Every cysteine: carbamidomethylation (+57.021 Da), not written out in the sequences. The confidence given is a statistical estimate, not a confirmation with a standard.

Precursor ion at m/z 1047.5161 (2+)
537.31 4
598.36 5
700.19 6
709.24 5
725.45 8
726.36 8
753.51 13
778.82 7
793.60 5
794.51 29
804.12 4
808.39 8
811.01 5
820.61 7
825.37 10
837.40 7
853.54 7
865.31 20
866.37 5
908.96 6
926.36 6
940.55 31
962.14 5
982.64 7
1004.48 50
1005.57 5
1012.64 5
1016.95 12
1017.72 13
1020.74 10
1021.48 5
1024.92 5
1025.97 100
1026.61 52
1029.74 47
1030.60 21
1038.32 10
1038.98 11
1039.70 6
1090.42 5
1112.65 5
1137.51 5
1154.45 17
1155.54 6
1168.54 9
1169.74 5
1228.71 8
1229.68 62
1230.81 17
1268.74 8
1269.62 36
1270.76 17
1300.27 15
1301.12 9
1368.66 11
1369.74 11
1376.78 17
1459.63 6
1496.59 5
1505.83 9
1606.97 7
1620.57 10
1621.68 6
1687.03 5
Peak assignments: 598.36 [y5+]; 794.51 [y7+ +PV]; 1004.48 [y9+ +PL]; 1229.68 [y11+ +PQ]; 1376.78 [y12+ +F]; 1505.83 [y13+ +E]; 753.51 [y13++]; 865.31 [b6+]; 1090.42 [b8+ +PQ]; 1496.59 [b12+]; 700.19 [b5-H2O+]; 837.40 [a6+]; 1369.74 [a11+]; 1038.32 [precursor-H2O++]; 866.37 [b6+ iso1]; 1005.57 [y9+ iso1]; 1230.81 [y11+ iso1]
Likeliest peptide: FMYFEFPQPLPVCGDIK(+6.02)
Confidence: tentative
Other contenders: none close

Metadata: Sample species: Mus musculus. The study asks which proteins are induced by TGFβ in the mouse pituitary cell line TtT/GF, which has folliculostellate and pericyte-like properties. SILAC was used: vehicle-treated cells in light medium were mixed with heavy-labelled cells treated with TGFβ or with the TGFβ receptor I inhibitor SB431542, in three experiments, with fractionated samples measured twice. Digestion: trypsin. Measurements were performed with LTQ Orbitrap as the instrument. MS2 resolution: low (0.5 m/z tolerance).